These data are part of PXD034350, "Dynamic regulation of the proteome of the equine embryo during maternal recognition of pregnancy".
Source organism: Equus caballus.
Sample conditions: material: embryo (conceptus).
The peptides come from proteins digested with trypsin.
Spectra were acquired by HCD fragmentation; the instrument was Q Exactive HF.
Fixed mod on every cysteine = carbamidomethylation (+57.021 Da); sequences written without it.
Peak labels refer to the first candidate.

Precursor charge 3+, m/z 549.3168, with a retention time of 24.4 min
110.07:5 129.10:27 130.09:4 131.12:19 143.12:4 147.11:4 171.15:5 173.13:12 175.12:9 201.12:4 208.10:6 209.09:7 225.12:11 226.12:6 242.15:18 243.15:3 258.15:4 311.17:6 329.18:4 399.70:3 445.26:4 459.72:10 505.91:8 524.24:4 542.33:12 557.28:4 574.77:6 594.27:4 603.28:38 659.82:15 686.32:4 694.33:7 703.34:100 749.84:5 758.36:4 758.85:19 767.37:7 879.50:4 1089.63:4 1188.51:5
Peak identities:
- 110.07: immonium H
- 129.10: y1-H2O
- 130.09: y1-NH3
- 147.11: y1
- 226.12: b2-NH3
- 243.15: b2
- 542.33: y5
- 879.50: y8
- 1089.63: y10
Ranked matches:
1) NKADKPLSIHPQGIK [0.90]
Elemental formula: C73H124N22O21
Calculated monoisotopic mass: 1644.9311 Da
Bond coverage: 5 of 14
From protein: Coagulation factor V (F5, F7DZ01)
Position in protein: 104-118
Observed mass: 1644.929 Da